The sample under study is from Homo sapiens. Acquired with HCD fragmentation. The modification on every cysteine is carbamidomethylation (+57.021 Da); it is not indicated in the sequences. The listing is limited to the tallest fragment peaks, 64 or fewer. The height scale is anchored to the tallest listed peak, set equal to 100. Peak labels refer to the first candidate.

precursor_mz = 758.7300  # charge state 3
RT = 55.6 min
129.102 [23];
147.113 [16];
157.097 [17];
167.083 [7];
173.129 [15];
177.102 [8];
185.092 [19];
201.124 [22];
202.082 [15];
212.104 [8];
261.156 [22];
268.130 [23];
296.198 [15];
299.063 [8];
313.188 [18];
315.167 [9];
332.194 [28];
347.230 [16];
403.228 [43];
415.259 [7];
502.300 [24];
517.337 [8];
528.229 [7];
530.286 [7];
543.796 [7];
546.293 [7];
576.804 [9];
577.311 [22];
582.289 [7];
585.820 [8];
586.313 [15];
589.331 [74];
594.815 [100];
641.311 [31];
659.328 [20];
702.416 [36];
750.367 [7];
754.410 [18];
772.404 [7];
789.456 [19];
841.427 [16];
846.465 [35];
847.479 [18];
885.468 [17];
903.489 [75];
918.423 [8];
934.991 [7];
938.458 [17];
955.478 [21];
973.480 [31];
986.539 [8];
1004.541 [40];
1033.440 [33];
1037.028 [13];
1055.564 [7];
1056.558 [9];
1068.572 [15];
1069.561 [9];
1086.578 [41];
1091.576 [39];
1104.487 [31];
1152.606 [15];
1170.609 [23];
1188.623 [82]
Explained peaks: 129.102 y1-H2O, 147.113 y1, 157.097 internal PS-CO, 167.083 internal PS-H2O, 173.129 a2, 185.092 internal PS, 201.124 b2, 202.082 internal SN, 261.156 y3, 296.198 b3-H2O, 315.167 y4-NH3, 332.194 y4, 403.228 y5, 415.259 b4, 502.300 y6, 530.286 b5, 546.293 y13^2+, 585.820 y14-H2O^2+, 589.331 y7, 594.815 y14^2+, 641.311 b6-H2O, 659.328 b6, 702.416 y8, 754.410 b7-H2O, 772.404 b7, 789.456 y9, 841.427 b8-H2O, 846.465 y10, 885.468 y11-H2O, 903.489 y11, 955.478 b9-H2O, 973.480 b9, 986.539 y12-H2O, 1004.541 y12, 1068.572 b10-H2O, 1069.561 b10-NH3, 1086.578 b10, 1091.576 y13, 1170.609 y14-H2O, 1188.623 y14
Leading candidate: LSLTDELSNLPSTGGSLSVAAGGK
Est. probability: 99%
Mods: none
Calculated mass: 2273.1751 Da
Mass error: -3.0 ppm
Organism: Homo sapiens
Observed mass: 2273.168 Da
Stretches of unproven order: L1-S2, L3-T4, S8-N9